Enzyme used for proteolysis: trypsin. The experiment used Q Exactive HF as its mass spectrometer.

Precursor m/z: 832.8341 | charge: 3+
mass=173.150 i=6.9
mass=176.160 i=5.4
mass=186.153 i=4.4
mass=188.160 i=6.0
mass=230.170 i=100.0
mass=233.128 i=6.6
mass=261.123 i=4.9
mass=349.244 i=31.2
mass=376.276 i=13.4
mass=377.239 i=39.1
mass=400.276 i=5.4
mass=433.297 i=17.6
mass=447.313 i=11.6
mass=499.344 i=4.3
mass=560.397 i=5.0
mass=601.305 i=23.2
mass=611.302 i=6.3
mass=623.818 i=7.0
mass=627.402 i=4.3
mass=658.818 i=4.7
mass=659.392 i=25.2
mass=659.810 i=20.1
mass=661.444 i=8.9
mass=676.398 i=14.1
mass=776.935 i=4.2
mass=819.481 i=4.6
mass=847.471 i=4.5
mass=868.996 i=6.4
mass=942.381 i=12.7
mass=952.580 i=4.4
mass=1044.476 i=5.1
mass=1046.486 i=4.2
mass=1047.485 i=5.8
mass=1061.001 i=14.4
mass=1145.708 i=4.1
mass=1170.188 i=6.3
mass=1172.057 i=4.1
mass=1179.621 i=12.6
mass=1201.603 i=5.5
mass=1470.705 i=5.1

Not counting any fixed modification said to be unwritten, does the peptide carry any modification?
Yes, specifically a TMT 6/10/11-plex tag on the N-terminus and a TMT 6/10/11-plex tag on K21.

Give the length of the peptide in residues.
It contains 21 residues.

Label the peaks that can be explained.
376.276 (y1); 447.313 (y2); 560.397 (y3); 661.444 (y4); 1145.708 (y10); 400.276 (b2); 499.344 (b3); 627.402 (b4); 676.398 (b11^2+); 776.935 (b14^2+); 868.996 (b16^2+); 952.580 (b7-NH3); 230.170 (intact tag)

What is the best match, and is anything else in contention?
(tmt)-GLVQSVRPLGDGSGLAVTIAK(tmt)
Estimated probability: 99%

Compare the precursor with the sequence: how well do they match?
Using the theoretical m/z of 832.8353, one obtains an error of -1.5 ppm.

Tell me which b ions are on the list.
b2, b3, b4, b11, b14 and b16.

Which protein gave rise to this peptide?
Carboxyl-terminal-processing protease (Synpcc7942_0712, Q31QC5), residues 343 to 363.